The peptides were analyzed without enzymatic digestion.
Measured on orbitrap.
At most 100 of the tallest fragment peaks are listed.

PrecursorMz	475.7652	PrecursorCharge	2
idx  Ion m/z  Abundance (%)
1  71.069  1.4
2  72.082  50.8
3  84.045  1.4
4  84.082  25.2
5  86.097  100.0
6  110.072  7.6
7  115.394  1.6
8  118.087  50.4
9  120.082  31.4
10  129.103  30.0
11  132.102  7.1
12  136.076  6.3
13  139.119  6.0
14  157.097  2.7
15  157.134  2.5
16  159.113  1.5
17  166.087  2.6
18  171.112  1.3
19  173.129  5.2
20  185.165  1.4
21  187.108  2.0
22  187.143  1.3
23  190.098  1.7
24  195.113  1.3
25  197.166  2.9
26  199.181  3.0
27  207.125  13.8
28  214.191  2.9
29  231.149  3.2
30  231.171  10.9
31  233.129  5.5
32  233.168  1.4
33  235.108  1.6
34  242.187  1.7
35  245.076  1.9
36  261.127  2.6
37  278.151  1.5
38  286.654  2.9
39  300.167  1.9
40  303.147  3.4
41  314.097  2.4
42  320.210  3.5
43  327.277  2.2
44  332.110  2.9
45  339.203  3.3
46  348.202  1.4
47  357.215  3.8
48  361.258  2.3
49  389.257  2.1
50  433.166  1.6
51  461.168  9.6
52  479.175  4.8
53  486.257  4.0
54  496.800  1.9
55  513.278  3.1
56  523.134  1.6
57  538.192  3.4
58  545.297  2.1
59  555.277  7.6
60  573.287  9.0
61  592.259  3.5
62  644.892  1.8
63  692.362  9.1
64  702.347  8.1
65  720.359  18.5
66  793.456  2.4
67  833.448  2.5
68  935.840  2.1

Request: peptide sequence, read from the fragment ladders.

The precursor sits at m/z 475.7652 with charge 2+, so the neutral mass is 949.516 Da.

Starting from a proton (1.007), the b series reads from the N-terminus:
b2 242.187: +241.180 = maybe K + L/I; order not shown
b3 357.215: +115.028 = D
b4 486.257: +129.042 = E
b5 573.287: +87.030 = S
b6 720.359: +147.072 = F
b7 833.448: +113.089 = L/I
Last b ion to whole peptide (MH+, less water): 99.06 = V

Result: [241.180]DESFLV, incomplete where a mass is shown. L = Leu or Ile.

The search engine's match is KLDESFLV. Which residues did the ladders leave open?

KL weighs 241.179, for the gap of 241.180.
The peptide's calculated mass is 949.512 Da.

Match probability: 99%
Fragment ions:
72.08: imm. V
84.05: imm. E-H2O
84.08: imm. K-NH3
86.10: imm. L/I
118.09: y1
120.08: imm. F
214.19: a2
231.17: y2
235.11: int. SF
242.19: b2
245.08: int. DE
314.10: int. DES-H2O
332.11: int. DES
339.20: b3-H2O
357.22: b3
486.26: b4
545.30: a5
555.28: b5-H2O
573.29: b5
692.36: a6
702.35: b6-H2O
720.36: b6
833.45: b7